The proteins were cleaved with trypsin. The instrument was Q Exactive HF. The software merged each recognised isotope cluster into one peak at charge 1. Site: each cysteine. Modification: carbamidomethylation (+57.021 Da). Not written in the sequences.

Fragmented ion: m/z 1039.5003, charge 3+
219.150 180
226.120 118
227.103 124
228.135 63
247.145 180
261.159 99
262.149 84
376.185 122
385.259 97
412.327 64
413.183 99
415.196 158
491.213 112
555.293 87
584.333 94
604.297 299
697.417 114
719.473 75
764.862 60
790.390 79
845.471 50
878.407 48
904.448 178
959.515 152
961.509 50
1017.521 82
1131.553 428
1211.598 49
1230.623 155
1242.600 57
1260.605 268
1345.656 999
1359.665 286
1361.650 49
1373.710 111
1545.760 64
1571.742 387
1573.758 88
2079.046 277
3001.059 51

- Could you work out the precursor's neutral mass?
  3115.479 Da [(m/z − 1.00728) × 3].

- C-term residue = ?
  Lysine (K)

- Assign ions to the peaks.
  261.16 → y2
376.19 → y3
491.21 → y4
604.30 → y5
790.39 → y7
904.45 → y8
1017.52 → y9
1260.61 → y11
1359.67 → y12
1545.76 → y13
584.33 → b4
697.42 → b5
959.52 → b7
1131.55 → b9
1230.62 → b10
1345.66 → b11
1571.74 → b13
1242.60 → y11-H2O
764.86 → y13-NH3++
227.10 → internal PE
228.14 → internal NL
413.18 → internal PEW
415.20 → internal EWV

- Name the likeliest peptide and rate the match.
  RQWIIFDGDVDPEWVENLNSVLDDNK - 0.99

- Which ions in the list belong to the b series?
  b4, b5, b7, b9, b10, b11 and b13.